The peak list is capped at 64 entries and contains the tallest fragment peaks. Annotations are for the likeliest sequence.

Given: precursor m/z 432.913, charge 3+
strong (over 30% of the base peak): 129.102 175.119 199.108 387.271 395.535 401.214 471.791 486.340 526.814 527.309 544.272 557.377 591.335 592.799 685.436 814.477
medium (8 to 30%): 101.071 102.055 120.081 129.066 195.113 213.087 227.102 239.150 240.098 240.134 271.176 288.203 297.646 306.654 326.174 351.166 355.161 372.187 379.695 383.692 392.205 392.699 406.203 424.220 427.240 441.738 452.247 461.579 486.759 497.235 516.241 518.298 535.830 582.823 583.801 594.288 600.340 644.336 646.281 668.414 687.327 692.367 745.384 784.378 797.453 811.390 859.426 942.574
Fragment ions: y1 175.119, y2 288.203, y3 387.271, y4 486.340, y5 557.377, y6 685.436, y7 814.477, y8 942.574, y8 2+ 471.791, y10 2+ 600.340, b2 227.102, b3 355.161, b5 2+ 306.654, b7 811.390, b7 2+ 406.203, y2-NH3 271.176, y6-NH3 668.414, y7-NH3 797.453, y9-H2O 2+ 526.814, y9-NH3 2+ 527.309, y10-H2O 2+ 591.335, b5-H2O 594.288, b5-H2O 2+ 297.646, a2 199.108, p-NH3 3+ 427.240, Q immonium 101.071, E immonium 102.055
Hits:
- PEQKEQAVVIR, probability 99%
Calculated monoisotopic mass: 1295.7197 Da | Backbone bonds with an ion: 10 of 10 | Protein: Pantothenate synthetase (panC, B2UND0) | Protein's organism: Akkermansia muciniphila | Precursor neutral mass: 1295.717 Da | Peptide ends: one end was not made by the enzyme

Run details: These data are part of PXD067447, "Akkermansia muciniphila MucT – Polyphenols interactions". The analysed material came from Akkermansia muciniphila ATCC BAA-835. The enzyme used for digestion was trypsin. Spectra were acquired by HCD fragmentation; the instrument was Orbitrap Exploris 480.